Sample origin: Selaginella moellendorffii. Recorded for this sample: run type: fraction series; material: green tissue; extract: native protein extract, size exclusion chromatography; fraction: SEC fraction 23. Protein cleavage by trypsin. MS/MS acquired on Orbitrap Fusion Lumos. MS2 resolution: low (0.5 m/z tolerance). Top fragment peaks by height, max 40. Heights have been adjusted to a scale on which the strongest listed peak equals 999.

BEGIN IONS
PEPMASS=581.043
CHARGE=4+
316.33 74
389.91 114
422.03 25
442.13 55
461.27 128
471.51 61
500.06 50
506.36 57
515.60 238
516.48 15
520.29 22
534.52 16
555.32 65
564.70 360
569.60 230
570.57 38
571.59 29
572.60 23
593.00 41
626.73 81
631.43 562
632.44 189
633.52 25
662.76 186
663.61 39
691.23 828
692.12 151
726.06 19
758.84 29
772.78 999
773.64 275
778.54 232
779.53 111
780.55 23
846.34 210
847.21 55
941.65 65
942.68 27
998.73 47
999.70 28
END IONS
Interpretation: HFHIHPVLGVWGYFPEEEK, very likely
PTMs: none | Molecular formula: C113H153N27O27 | Monoisotopic mass: 2320.1429 Da | Explained intensity: 81% | Bonds covered: 6 of 18 | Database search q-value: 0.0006 | Species: Selaginella moellendorffii | Order not shown by the fragments: H1-V10, E16-K19
Peak annotations: y5++ at 316.33; y6++ at 389.91; b12+++ at 461.27; y7++ at 471.51; y8++ at 500.06; b13+++ at 515.60; y4+ at 534.52; b14+++ at 564.70; b10++ at 569.60; y9++ at 593.00; y5+ at 631.43; y5+ M+1 at 632.44; b11++ at 662.76; b12++ at 691.23; b13++ at 772.78; y6+ at 778.54; y6+ M+1 at 779.53; b14++ at 846.34; y8+ at 998.73; y8+ M+1 at 999.70